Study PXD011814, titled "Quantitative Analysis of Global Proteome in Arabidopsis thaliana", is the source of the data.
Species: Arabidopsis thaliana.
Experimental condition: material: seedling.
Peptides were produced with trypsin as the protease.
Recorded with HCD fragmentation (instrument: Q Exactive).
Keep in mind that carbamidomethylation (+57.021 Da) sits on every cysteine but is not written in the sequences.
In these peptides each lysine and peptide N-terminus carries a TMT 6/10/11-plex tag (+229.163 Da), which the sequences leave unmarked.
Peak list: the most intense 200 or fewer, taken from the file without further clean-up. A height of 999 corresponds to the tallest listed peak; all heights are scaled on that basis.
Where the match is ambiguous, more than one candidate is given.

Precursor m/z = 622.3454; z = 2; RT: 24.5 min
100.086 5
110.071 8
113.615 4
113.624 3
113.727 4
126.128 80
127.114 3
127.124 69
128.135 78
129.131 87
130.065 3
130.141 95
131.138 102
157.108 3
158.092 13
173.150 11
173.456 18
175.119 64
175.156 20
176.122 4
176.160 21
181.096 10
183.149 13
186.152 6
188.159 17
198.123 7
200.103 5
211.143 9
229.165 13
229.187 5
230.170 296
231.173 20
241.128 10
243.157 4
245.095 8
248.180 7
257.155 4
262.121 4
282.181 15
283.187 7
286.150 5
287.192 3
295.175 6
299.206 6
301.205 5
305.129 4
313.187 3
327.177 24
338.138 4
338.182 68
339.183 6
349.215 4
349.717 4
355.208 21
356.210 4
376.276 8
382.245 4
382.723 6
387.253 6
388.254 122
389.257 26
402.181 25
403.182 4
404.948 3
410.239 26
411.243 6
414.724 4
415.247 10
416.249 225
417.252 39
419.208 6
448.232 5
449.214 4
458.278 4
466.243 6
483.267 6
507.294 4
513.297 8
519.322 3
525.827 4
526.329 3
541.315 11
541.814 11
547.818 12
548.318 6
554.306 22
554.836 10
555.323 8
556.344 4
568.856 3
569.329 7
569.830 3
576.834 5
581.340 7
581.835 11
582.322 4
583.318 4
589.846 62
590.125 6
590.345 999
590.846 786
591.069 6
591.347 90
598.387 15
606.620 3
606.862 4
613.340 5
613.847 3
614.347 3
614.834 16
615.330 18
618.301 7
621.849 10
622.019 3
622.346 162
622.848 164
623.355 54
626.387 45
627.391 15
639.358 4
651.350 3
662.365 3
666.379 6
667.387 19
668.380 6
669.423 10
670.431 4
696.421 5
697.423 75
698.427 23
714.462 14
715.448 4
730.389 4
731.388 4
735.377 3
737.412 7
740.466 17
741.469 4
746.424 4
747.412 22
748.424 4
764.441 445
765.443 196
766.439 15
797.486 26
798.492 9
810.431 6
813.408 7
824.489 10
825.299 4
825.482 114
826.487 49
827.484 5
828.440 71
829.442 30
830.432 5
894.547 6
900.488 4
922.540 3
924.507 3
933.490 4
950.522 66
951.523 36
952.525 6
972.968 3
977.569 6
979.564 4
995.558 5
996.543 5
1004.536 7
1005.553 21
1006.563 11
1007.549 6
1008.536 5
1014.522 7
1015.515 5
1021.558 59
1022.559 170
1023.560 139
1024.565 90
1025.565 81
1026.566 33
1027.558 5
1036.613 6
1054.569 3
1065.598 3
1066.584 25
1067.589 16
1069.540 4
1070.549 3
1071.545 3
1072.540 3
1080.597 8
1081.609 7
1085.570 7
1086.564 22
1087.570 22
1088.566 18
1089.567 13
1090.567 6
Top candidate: WPLAQPM[Oxidation]R
How sure: confident
PTMs: oxidation on M7; Theoretical neutral mass: 1242.6746 Da
Explained peaks: 126.128 reporter; 127.124 reporter; 128.135 reporter; 129.131 reporter; 130.141 reporter; 131.138 reporter; 157.108 y1-H2O; 158.092 y1-NH3; 175.119 y1; 176.122 y1 13C; 230.170 cleaved tag; 231.173 cleaved tag 13C; 282.181 internal PLA; 283.187 internal PLA 13C; 305.129 y2-NH3; 313.187 internal LAQ; 355.208 y3-CH4SO; 356.210 y3-CH4SO 13C; 382.723 y7-CH4SO++; 388.254 a1; 389.257 a1 13C; 402.181 y3-NH3; 403.182 y3-NH3 13C; 410.239 internal PLAQ; 411.243 internal PLAQ 13C; 414.724 y7++; 416.249 b1; 417.252 b1 13C; 419.208 y3; 483.267 y4-CH4SO; 507.294 internal PLAQP; 513.297 b2; 554.306 y5-CH4SO; 590.345 p-CH4SO++; 590.846 p-CH4SO++ 13C; 591.347 p-CH4SO++ 13C2; 598.387 a3; 613.340 p-H2O++; 613.847 p-H2O++ 13C; 614.347 p-H2O++ 13C2; 618.301 y5; 622.346 p++; 622.848 p++ 13C; 623.355 p++ 13C2; 626.387 b3; 627.391 b3 13C; 667.387 y6-CH4SO; 697.423 b4; 698.427 b4 13C; 731.388 y6; 764.441 y7-CH4SO; 765.443 y7-CH4SO 13C; 797.486 a5; 798.492 a5 13C; 825.482 b5; 826.487 b5 13C; 827.484 b5 13C2; 828.440 y7; 829.442 y7 13C; 922.540 b6